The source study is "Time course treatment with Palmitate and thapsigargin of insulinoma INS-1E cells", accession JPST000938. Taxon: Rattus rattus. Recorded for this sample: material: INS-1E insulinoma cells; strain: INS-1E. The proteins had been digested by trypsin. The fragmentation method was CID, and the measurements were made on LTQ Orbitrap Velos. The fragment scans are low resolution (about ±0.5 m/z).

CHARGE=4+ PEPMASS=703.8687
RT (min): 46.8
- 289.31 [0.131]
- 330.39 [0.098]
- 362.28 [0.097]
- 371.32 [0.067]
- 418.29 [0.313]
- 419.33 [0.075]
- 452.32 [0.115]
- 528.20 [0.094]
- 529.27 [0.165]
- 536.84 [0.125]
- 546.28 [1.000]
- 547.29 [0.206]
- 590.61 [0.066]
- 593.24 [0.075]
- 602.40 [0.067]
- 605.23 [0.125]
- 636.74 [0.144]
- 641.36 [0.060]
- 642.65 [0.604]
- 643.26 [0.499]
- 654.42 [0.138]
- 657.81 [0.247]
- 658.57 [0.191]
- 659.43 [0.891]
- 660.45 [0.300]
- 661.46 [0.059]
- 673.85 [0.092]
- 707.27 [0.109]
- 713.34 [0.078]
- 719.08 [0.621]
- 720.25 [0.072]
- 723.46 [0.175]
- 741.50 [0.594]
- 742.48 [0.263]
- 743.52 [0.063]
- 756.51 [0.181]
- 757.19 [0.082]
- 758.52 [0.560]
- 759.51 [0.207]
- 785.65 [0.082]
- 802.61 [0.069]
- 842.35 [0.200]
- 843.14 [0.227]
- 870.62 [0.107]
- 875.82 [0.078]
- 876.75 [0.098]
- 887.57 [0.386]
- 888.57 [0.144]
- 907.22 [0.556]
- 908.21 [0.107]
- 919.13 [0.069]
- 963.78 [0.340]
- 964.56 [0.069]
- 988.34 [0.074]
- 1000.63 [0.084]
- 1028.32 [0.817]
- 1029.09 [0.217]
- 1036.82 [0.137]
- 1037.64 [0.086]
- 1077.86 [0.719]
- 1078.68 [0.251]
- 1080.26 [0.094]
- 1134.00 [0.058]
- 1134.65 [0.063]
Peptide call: [+304.2054]-M[+15.9949]TTSPPK[+304.2054]DSDQLEVIQENR, 0.99
Modified residues: an iTRAQ 8-plex tag on the N-terminus, oxidation on M1 and an iTRAQ 8-plex tag on K7
Calculated monoisotopic mass: 2811.4534 Da
Bonds covered: 13 of 18
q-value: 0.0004
Measured neutral mass: 2811.446 Da
Order taken from the database: P6-S9, N18-R19
Marked peaks:
- 289.31 [0.131] <y2+>
- 330.39 [0.098] <y5++>
- 362.28 [0.097] <?>
- 371.32 [0.067] <?>
- 418.29 [0.313] <y3+>
- 419.33 [0.075] <y3+ isotope>
- 452.32 [0.115] <b1+>
- 528.20 [0.094] <?>
- 529.27 [0.165] <y4-NH3+>
- 536.84 [0.125] <?>
- 546.28 [1.000] <y4+>
- 547.29 [0.206] <y4+ isotope>
- 590.61 [0.066] <?>
- 593.24 [0.075] <?>
- 602.40 [0.067] <?>
- 605.23 [0.125] <?>
- 636.74 [0.144] <?>
- 641.36 [0.060] <y5-H2O+>
- 642.65 [0.604] <?>
- 643.26 [0.499] <?>
- 654.42 [0.138] <b3+>
- 657.81 [0.247] <?>
- 658.57 [0.191] <?>
- 659.43 [0.891] <y5+>
- 660.45 [0.300] <y5+ isotope>
- 661.46 [0.059] <?>
- 673.85 [0.092] <?>
- 707.27 [0.109] <?>
- 713.34 [0.078] <?>
- 719.08 [0.621] <?>
- 720.25 [0.072] <?>
- 723.46 [0.175] <y12++ or b4-H2O+>
- 741.50 [0.594] <b4+>
- 742.48 [0.263] <b4+ isotope>
- 743.52 [0.063] <?>
- 756.51 [0.181] <?>
- 757.19 [0.082] <?>
- 758.52 [0.560] <y6+>
- 759.51 [0.207] <y6+ isotope>
- 785.65 [0.082] <b9++>
- 802.61 [0.069] <?>
- 842.35 [0.200] <?>
- 843.14 [0.227] <b10++>
- 870.62 [0.107] <?>
- 875.82 [0.078] <?>
- 876.75 [0.098] <?>
- 887.57 [0.386] <y7+>
- 888.57 [0.144] <y7+ isotope>
- 907.22 [0.556] <b11++>
- 908.21 [0.107] <?>
- 919.13 [0.069] <?>
- 963.78 [0.340] <b12++>
- 964.56 [0.069] <?>
- 988.34 [0.074] <y14++>
- 1000.63 [0.084] <y8+>
- 1028.32 [0.817] <b13++>
- 1029.09 [0.217] <?>
- 1036.82 [0.137] <y15++>
- 1037.64 [0.086] <?>
- 1077.86 [0.719] <b14++>
- 1078.68 [0.251] <?>
- 1080.26 [0.094] <y16++>
- 1134.00 [0.058] <?>
- 1134.65 [0.063] <?>